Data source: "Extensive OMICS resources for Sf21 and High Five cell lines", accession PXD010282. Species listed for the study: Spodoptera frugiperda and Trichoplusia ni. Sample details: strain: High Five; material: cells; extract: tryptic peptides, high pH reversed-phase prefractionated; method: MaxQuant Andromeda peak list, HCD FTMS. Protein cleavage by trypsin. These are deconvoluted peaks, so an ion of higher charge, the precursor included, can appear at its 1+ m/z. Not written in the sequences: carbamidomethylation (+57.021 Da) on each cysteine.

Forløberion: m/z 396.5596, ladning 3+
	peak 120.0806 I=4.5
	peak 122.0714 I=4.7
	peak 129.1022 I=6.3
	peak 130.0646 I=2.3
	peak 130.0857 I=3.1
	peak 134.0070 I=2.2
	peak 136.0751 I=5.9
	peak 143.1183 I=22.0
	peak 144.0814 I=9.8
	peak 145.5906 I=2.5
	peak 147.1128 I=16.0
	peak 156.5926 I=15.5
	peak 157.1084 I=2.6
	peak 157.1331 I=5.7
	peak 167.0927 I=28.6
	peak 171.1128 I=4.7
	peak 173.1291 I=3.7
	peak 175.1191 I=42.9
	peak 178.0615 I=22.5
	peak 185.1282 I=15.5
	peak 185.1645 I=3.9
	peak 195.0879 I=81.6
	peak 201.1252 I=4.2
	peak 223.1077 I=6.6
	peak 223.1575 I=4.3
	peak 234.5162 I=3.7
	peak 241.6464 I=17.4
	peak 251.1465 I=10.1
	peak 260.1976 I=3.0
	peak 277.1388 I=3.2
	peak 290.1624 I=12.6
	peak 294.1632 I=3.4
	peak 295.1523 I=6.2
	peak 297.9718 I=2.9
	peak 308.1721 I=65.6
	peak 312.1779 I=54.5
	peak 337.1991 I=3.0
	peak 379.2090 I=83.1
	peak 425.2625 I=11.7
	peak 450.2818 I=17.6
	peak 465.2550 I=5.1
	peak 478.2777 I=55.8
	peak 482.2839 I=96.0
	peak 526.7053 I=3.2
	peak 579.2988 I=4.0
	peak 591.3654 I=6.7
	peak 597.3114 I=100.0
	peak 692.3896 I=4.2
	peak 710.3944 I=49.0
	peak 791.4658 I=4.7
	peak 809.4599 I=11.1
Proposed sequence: GHLAVLDGLHR 99%
PTMs: none | Explained intensity: 85% | Bond coverage: 9 of 10 | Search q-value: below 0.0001 | Source protein: von Willebrand factor A domain-containing protein 8 (LOC113501696, A0A7E5WDE9) | Residues: 487-497 | Organism: Trichoplusia ni
Annotation:
143.12,internal AV-CO
156.59,y(2)++
157.11,y(1)-H2O
157.13,internal LA-CO
167.09,a(2)
171.11,internal AV
175.12,y(1)
185.13,internal LA
195.09,b(2)
241.65,y(4)++
290.16,b(3)-H2O
295.15,y(2)-NH3
308.17,b(3)
312.18,y(2)
379.21,b(4)
425.26,y(3)
450.28,a(5)
465.26,y(4)-NH3
478.28,b(5)
482.28,y(4)
579.30,y(5)-H2O
591.37,b(6)
597.31,y(5)
692.39,y(6)-H2O
710.39,y(6)
809.46,y(7)